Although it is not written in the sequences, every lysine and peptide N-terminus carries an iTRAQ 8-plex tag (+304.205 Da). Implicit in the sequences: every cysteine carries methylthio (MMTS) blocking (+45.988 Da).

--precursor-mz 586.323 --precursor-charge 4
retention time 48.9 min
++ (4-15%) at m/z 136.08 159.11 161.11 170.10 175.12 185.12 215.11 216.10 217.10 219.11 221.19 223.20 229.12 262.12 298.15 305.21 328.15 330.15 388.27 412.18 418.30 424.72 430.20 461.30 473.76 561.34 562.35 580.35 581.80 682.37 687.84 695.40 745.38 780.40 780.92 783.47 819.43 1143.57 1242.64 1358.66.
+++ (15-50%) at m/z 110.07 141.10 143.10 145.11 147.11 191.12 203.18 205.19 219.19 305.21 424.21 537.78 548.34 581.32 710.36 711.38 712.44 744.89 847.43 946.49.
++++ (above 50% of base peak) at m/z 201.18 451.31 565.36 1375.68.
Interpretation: FEEHVQSVDIAAFNK, probability 99%
Mods: only the fixed ones
Formula: C92[13C]14H164N26[15N]2O31
Intensity explained: 55%
Protein match: Elongation factor 1-delta (EEF1D, P29692)
Location: 266-280
Organism: Homo sapiens
Precursor neutral mass: 2341.263 Da
Order not fixed by the main ion series: F1-E2, S7-D9
Annotated peaks: 110.07 imm(H) | 191.12 int(AF-CO) | 219.11 int(AF) | 229.12 int(DI) | 305.21 whole tag | 424.21 b4^2+ | 451.31 y1 | 473.76 b5^2+ | 537.78 b6^2+ | 548.34 y2-NH3 | 565.36 y2 | 581.32 b2 | 682.37 a3 | 695.40 y3-NH3 | 710.36 b3 | 712.44 y3 | 744.89 b10^2+ | 780.40 b11^2+ | 783.47 y4 | 819.43 a4 | 847.43 b4 | 946.49 b5 | 1143.57 b7-H2O | 1242.64 b8-H2O | 1358.66 b9-NH3 | 1375.68 b9

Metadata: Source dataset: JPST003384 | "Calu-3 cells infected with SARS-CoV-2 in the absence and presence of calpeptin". The specimen is from Homo sapiens. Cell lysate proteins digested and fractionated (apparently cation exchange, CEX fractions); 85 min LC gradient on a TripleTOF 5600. Conditions of this sample: strain: Calu-3; material: cells. Enzyme used for proteolysis: trypsin. For these measurements the instrument was TripleTOF 5600.